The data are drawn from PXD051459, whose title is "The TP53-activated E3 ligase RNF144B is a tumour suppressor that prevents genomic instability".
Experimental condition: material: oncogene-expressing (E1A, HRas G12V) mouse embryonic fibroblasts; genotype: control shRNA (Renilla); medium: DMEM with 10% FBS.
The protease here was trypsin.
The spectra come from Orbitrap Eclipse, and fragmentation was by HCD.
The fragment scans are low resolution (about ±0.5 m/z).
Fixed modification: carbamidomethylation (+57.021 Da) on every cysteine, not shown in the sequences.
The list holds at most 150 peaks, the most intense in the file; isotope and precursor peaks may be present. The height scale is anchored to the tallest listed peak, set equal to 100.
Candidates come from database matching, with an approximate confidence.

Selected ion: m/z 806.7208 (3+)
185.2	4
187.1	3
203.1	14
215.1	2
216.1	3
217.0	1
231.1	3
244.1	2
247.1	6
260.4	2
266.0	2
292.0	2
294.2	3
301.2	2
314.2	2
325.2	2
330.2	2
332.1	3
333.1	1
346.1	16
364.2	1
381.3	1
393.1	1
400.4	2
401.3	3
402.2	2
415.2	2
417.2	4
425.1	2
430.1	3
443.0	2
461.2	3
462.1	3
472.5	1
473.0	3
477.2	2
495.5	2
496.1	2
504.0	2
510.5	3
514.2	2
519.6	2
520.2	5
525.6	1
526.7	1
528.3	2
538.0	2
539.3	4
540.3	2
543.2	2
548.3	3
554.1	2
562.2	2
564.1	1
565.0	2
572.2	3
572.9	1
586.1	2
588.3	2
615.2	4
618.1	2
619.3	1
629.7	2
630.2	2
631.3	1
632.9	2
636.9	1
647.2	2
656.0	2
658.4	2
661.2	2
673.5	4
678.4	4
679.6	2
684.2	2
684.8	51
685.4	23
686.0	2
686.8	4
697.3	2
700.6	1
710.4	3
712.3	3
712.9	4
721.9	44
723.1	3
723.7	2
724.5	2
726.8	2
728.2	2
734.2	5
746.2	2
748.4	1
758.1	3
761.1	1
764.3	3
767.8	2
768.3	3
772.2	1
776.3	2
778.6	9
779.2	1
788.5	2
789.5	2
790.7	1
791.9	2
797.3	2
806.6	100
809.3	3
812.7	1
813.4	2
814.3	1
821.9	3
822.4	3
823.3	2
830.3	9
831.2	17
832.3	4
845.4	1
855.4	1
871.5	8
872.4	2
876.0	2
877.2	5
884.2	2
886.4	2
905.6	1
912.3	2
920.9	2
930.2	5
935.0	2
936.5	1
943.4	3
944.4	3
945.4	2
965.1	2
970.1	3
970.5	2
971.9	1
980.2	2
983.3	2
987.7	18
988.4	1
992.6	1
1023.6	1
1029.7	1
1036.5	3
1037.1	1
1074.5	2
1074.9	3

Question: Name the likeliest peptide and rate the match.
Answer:
* VMDVDSESLPSSSNVHSVSSNLK [firm, 99%]

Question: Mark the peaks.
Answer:
y14²⁺	721.9
y19²⁺	987.7
b3	346.1
a2	203.1
y15²⁺	778.6
y8	871.5
y7	734.2
y18²⁺	930.2
y14-H2O²⁺	712.9
b12-H2O²⁺	615.2
b7	776.3
y8+i	872.4

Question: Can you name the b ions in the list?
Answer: b3 and b7.